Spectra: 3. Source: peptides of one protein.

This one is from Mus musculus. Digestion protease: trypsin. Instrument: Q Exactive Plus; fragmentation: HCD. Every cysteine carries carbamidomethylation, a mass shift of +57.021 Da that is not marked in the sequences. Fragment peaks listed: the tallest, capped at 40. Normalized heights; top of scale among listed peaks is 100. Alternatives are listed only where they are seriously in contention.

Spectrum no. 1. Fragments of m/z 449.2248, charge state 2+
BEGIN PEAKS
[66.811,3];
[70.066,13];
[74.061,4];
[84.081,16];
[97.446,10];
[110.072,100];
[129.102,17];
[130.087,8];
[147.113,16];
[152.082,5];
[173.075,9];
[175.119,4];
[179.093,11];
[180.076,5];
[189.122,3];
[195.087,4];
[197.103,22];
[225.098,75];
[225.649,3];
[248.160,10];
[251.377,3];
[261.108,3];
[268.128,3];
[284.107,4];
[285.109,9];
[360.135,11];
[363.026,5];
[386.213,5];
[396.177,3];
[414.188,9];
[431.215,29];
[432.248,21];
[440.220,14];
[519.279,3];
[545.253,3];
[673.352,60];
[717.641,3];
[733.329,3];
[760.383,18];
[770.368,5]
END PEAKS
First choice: HSPGSPSTK
Confidence: 99%
Interpreted peaks: immonium P 70.07, immonium T 74.06, immonium K-NH3 84.08, immonium H 110.07, y1-H2O 129.10, y1-NH3 130.09, y1 147.11, a2 197.10, b2 225.10, y2 248.16, y4 432.25, prec-H2O++ 440.22, y5 519.28, b6-H2O 545.25, y7 673.35, b8-H2O 733.33, y8 760.38

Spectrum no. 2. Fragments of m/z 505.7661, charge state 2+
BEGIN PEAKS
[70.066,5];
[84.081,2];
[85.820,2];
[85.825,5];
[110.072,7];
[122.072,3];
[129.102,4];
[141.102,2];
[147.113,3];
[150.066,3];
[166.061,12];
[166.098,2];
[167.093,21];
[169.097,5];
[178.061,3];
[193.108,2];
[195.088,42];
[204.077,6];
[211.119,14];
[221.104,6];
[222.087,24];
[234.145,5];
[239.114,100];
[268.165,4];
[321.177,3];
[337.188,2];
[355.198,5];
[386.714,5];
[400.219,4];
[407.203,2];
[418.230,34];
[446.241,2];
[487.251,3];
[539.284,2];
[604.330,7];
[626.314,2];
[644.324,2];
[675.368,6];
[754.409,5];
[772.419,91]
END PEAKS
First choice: THPAVSPSSK
Confidence: 99%
Interpreted peaks: immonium P 70.07, immonium K-NH3 84.08, immonium H 110.07, y1-H2O 129.10, int PA-CO 141.10, y1 147.11, int PA 169.10, a2 211.12, b2-H2O 221.10, y2 234.15, b2 239.11, int PAV 268.17, y3 321.18, int PAVS 355.20, y8++ 386.71, y4-H2O 400.22, b4 407.20, y4 418.23, y9-H2O++ 446.24, y5-H2O 487.25, int PAVSPS 539.28, y6 604.33, y7 675.37, y8-H2O 754.41, y8 772.42

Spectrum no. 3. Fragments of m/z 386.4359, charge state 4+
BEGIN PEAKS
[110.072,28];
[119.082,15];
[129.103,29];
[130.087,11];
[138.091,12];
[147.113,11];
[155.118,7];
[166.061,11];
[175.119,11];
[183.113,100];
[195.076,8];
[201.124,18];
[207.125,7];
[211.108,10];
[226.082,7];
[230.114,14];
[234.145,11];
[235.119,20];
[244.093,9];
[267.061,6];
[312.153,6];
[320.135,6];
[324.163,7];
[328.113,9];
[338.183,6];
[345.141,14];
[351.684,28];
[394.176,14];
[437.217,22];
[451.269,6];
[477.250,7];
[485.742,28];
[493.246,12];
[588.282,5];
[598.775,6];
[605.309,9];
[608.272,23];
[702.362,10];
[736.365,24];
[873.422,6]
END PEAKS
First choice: EVTQDPHKDVCSK
Confidence: 99%
Interpreted peaks: immonium H 110.07, y1-H2O 129.10, y1-NH3 130.09, y1 147.11, a2 201.12, int PH-CO 207.13, b2-H2O 211.11, int TQ 230.11, y2 234.15, int PH 235.12, int QD 244.09, b3-H2O 312.15, y8+++ 324.16, int TQD 345.14, y3 394.18, y7++ 437.22, y8++ 485.74, y4 493.25, y10-NH3++ 598.78, y5 608.27, y6 736.37, y7 873.42

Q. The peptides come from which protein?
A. Ankyrin-2 (Ank2, Q8C8R3).